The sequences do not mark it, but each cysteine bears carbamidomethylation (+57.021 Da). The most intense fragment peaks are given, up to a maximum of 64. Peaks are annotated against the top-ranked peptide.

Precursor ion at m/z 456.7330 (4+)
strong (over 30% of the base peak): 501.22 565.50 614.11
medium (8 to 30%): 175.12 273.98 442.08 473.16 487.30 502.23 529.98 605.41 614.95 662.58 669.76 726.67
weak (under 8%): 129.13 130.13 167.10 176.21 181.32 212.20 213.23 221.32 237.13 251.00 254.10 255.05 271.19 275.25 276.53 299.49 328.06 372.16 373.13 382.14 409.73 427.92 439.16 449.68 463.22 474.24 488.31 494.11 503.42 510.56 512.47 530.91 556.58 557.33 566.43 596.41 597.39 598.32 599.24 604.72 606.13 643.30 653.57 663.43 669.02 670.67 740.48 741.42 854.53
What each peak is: y1 (175.12); y4 (487.30); y10^2 (529.98); y11^2 (565.50); y12^2 (614.11); y13^2 (662.58); y13^3 (442.08); b2 (271.19); b3 (372.16); b5 (598.32); b13^2 (669.76); b2-17 (254.10); a4 (473.16); b4 or y9^2 (501.22); b14^2 or y14^2 (726.67); b5 M+1 (599.24)
Possible sequences:
  NRTEPPAGRGEGDNVVR (confidence 0.99)
Theoretical neutral mass: 1822.9034 Da; Precursor error: -0.3 ppm; Explained intensity: 58%; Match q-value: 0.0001; From protein: Tim44 domain-containing protein (KEC54_08980, A0AAX3WNM7); Measured neutral mass: 1822.903 Da; Order not shown by the fragments: N1-R2, G8-D13, N14-V16

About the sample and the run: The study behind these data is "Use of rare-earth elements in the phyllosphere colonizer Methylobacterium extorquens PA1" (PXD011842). The sample originates from Methylorubrum extorquens PA1. Sample details: strain: PA1; material: bacterial cells; setting: in planta (Arabidopsis thaliana phyllosphere). Peptides were produced with trypsin as the protease. Acquisition: HCD on Orbitrap Fusion. Fragments were measured at unit resolution, so match them within 0.5 m/z.